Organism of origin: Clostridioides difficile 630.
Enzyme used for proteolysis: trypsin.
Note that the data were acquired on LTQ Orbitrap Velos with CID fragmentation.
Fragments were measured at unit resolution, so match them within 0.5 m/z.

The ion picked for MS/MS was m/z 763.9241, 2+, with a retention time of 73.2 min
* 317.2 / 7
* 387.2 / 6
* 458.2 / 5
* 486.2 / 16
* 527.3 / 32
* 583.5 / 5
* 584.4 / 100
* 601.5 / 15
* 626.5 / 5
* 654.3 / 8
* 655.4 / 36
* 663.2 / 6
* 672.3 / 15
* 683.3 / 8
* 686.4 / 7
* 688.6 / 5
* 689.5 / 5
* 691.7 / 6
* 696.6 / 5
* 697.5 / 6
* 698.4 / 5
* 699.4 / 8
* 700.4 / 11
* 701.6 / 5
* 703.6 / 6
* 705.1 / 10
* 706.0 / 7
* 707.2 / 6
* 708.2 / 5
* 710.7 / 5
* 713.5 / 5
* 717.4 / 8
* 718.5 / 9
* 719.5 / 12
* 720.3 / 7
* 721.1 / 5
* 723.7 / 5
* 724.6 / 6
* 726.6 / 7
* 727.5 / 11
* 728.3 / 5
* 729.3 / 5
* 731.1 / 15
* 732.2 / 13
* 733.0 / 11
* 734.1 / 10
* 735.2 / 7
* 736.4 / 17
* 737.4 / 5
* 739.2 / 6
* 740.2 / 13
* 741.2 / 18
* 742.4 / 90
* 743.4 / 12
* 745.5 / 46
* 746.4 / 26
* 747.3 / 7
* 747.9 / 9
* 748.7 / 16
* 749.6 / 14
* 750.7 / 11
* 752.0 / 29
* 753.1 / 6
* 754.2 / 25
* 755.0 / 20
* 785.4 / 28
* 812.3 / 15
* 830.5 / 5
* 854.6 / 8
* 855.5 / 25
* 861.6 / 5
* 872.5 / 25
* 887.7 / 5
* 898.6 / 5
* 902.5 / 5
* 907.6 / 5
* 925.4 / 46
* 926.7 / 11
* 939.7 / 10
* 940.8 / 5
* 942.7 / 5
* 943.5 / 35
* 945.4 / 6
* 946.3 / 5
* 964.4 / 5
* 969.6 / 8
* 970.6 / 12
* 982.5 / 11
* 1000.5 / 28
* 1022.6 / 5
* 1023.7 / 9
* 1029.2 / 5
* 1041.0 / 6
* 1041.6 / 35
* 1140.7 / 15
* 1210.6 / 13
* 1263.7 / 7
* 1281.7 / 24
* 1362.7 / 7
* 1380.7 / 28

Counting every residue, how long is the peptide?
Number of residues: 16.

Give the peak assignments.
y3 = 317.2, b4 = 387.2, a5 = 458.2, b5 = 486.2, y5 = 527.3, y6 = 584.4, b7-H2O = 654.3, y7 = 655.4, b7 = 672.3, y8 = 742.4, y8 13C = 743.4, b8 = 785.4, y9 = 855.5, b9 = 872.5, b10-H2O = 925.4, b10 = 943.5, b11-H2O = 982.5, b11 = 1000.5, y11 = 1041.6, y12 = 1140.7, b13 = 1210.6, b14-H2O = 1263.7, b14 = 1281.7, b15-H2O = 1362.7, b15 = 1380.7

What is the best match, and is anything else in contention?
1. SDALVDALSAGPLAVK | 0.99

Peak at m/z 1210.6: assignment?
The m/z 1210.6 peak is b13, meaning the first 13 residues (SDALVDALSAGPL), charge 1+.

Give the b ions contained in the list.
b4, b5, b7, b8, b9, b10, b11, b13, b14 and b15.

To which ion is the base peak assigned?
Peak m/z 584.4 -> y6: the last 6 residues (GPLAVK), charge 1+.